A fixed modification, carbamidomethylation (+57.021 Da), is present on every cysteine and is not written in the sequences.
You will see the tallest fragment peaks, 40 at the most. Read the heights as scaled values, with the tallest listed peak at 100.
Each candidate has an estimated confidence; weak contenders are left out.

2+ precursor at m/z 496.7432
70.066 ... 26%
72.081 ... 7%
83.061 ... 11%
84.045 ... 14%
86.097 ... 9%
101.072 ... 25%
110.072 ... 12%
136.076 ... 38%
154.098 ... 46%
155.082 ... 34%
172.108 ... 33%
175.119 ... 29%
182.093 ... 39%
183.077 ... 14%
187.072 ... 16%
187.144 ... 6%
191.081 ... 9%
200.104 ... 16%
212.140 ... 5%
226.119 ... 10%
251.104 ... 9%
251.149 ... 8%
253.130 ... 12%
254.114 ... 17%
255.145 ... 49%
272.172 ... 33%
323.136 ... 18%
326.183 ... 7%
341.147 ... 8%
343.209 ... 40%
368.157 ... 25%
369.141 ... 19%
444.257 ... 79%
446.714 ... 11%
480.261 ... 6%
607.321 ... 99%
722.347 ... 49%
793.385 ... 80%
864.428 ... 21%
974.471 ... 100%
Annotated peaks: 607.321 (y5+), 793.385 (y7+), 444.257 (y4+), 255.145 (y2-NH3+), 722.347 (y6+), 343.209 (y3+), 182.093 (b2-H2O+), 136.076 (Imm-Y), 272.172 (y2+), 172.108 (a2+), 175.119 (y1+), 70.066 (Imm-P), 368.157 (b4-H2O+), 101.072 (a1+), 864.428 (y8+), 369.141 (b4-NH3+), 254.114 (b3-NH3+), 187.072 (internal AD), 200.104 (b2+), 84.045 (Imm-Q-NH3), 183.077 (b2-NH3+), 253.130 (b3-H2O+), 326.183 (y3-NH3+)
Leading candidate: QAADYTAPR
Reliability: high
PTMs: none
Molecular formula: C42H65N13O15
Theoretical neutral mass: 991.4723 Da
Backbone bonds with an ion: 8 of 8
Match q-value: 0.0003
From protein: Transcriptional regulator (SRIMR7_19790, A0ABY3Z3Q5)
Species: Streptomyces rimosus
Precursor neutral mass: 991.472 Da
Residues the ladder does not order: none

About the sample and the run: The sample was obtained from Streptomyces rimosus subsp. rimosus. Sample details: material: cells. Digest: trypsin. Acquisition instrument: Q Exactive HF. These are deconvoluted peaks, so an ion of higher charge, the precursor included, can appear at its 1+ m/z.